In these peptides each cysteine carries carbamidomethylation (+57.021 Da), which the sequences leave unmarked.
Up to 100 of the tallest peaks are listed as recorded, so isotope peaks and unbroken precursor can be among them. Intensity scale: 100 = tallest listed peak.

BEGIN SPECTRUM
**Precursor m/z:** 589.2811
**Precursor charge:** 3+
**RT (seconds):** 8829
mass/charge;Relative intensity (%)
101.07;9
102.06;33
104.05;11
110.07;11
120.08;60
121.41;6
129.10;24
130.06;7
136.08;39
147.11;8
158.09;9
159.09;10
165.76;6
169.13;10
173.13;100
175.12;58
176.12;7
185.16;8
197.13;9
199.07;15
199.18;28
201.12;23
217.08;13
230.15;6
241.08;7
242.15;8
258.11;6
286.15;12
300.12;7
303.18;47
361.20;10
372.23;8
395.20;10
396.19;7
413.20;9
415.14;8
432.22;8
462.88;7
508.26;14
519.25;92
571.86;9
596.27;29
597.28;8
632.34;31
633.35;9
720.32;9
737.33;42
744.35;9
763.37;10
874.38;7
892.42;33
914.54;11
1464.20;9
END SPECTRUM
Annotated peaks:
m/z 175.12: y1 +R
m/z 303.18: y2 +Q
m/z 432.22: y3 +E
m/z 519.25: y4 +S
m/z 632.34: y5 +I
m/z 763.37: y6 +M
m/z 892.42: y7 +E
m/z 201.12: b2 +SL
m/z 158.09: y1-NH3
m/z 286.15: y2-NH3
m/z 173.13: a2
m/z 199.07: internal-DT-H2O
m/z 217.08: internal-DT
m/z 242.15: internal-LQ
m/z 258.11: internal-QE
m/z 101.07: imm(Q)
m/z 102.06: imm(E)
m/z 104.05: imm(M)
m/z 176.12: y1 iso1
m/z 633.35: y5 iso1
Candidate peptides:
1. SLDTESLQEMISEQR | 99%
PTMs: none
Calculated mass: 1764.8200 Da
Precursor mass error: +0.8 ppm
Explained intensity: 54%
Backbone bonds with an ion: 8 of 14
Neutral mass: 1764.821 Da

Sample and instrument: Taxonomy: Homo sapiens. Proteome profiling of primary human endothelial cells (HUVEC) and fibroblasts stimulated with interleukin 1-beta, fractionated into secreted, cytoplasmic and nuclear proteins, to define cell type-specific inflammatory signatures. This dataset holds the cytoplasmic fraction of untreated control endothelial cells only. Experimental condition: strain: HUVEC (primary human umbilical vein endothelial cells); material: endothelial cells; extract: cytoplasmic protein fraction; treatment: untreated control; method: Q Exactive, data-dependent acquisition, label-free. Protease: trypsin. Fragmentation was done with HCD.